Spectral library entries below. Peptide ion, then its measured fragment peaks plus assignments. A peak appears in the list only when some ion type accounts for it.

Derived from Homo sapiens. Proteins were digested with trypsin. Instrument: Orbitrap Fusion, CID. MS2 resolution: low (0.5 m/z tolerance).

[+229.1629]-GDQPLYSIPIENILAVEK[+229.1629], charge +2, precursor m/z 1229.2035
"376.26","19" y_1
"402.22","30" b_2
"505.32","18" y_2
"530.34","19" b_3
"604.41","13" y_3
"627.34","8" b_4
"675.52","20" y_4
"676.51","10" y_4 isotope
"740.52","13" b_5
"788.51","8" y_5
"903.49","35" b_6
"904.57","19" b_6 isotope
"972.53","15" b_7-H2O
"990.50","34" b_7
"991.56","23" b_7 isotope
"1015.69","10" y_7
"1075.68","10" a_8
"1085.58","39" b_8-H2O
"1103.65","69" b_8
"1104.62","43" b_8 isotope
"1144.75","8" y_8
"1337.79","8" y_10-NH3
"1354.91","100" y_10
"1554.90","24" y_12
"1555.99","26" y_12 isotope
ID confidence: 99%

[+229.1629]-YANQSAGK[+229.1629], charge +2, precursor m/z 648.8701
"365.27","11" a_1
"376.30","18" y_1
"393.21","32" b_1
"394.24","10" b_1 isotope
"433.34","27" y_2
"436.34","8" a_2
"464.29","20" b_2
"465.22","7" b_2 isotope
"504.36","19" y_3
"578.36","18" b_3
"579.37","8" b_3 isotope
"591.41","31" y_4
"640.15","100" parent-H2O^2+
"640.84","38" parent-NH3^2+
"678.44","8" a_4
"702.45","9" y_5-NH3
"706.40","29" b_4
"707.37","10" b_4 isotope
"719.44","13" y_5
"793.44","23" b_5
"794.45","7" b_5 isotope
"833.52","35" y_6
"834.49","14" y_6 isotope
"864.48","15" b_6
"904.55","48" y_7
"905.53","21" y_7 isotope
"921.51","9" b_7
"922.52","6" b_7 isotope
ID confidence: 99%

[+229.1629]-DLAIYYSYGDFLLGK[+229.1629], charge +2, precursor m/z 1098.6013
"345.21","21" b_1
"433.33","30" y_2
"458.30","19" b_2
"529.37","72" b_3
"614.35","20" a_4
"642.42","63" b_4
"805.47","88" b_5
"806.59","98" y_5
"807.59","23" y_5 isotope
"968.50","76" b_6
"969.49","25" b_6 isotope
"978.66","51" y_7
"1037.58","27" b_7-H2O
"1055.58","47" b_7
"1056.50","26" b_7 isotope
"1089.60","36" parent-H2O^2+
"1141.63","69" y_8
"1142.74","26" y_8 isotope
"1200.64","21" b_8-H2O
"1218.65","17" b_8
"1228.78","73" y_9
"1390.75","56" b_10
"1391.79","93" y_10
"1392.69","29" y_10 isotope
"1537.71","28" b_11
"1554.84","100" y_11
"1555.83","40" y_11 isotope
"1668.02","26" y_12
ID confidence: 99%

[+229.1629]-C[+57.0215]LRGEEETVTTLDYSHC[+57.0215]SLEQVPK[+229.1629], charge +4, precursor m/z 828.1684
"376.30","6" y_1
"473.40","56" y_2
"474.35","12" y_2 isotope
"572.40","7" y_3
"700.49","5" y_4
"784.18","9" b_18-H2O^3+
"811.45","4" y_5-H2O
"867.35","13" b_13^2+
"871.01","26" b_20^3+
"913.58","65" b_21^3+
"946.59","100" b_22^3+
"992.66","3" b_15^2+
"1029.71","3" y_7
"1061.14","3" b_16^2+
"1189.57","4" y_8
"1369.86","7" b_21^2+
ID confidence: 99%